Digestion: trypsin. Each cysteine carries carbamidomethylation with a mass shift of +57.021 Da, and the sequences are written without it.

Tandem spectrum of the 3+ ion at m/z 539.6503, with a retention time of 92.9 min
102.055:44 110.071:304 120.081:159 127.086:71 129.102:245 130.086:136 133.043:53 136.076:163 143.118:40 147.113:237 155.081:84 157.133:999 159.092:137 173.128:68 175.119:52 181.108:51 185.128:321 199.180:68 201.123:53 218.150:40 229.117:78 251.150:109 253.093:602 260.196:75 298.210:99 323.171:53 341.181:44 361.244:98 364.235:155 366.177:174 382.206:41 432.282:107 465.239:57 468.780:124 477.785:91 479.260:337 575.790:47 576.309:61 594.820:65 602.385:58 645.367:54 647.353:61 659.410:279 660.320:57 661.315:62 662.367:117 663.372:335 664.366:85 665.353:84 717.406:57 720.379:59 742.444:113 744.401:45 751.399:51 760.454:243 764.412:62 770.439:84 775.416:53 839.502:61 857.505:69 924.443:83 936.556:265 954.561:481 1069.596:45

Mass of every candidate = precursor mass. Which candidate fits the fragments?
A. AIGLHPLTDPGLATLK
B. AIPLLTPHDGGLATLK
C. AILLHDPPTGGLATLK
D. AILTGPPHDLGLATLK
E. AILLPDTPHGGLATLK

C
How many b and y ions does each candidate match? 6 for A, 7 for B, 14 for C, 7 for D and 8 for E.

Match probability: 99%
Interpreted peaks: 110.071 (imm. H), 129.102 (y1-H2O), 130.086 (y1-NH3), 147.113 (y1), 157.133 (a2), 185.128 (b2), 251.150 (int LH), 253.093 (int HD), 260.196 (y2), 298.210 (b3), 361.244 (y3), 364.235 (int LLH), 366.177 (int LHD), 432.282 (y4), 468.780 (y10-H2O++), 477.785 (y10++), 479.260 (int LLHD), 594.820 (y12-H2O++), 602.385 (y6), 645.367 (b6-H2O), 659.410 (y7), 663.372 (b6), 742.444 (y8-H2O), 760.454 (y8), 839.502 (y9-H2O), 857.505 (y9), 936.556 (y10-H2O), 954.561 (y10), 1069.596 (y11)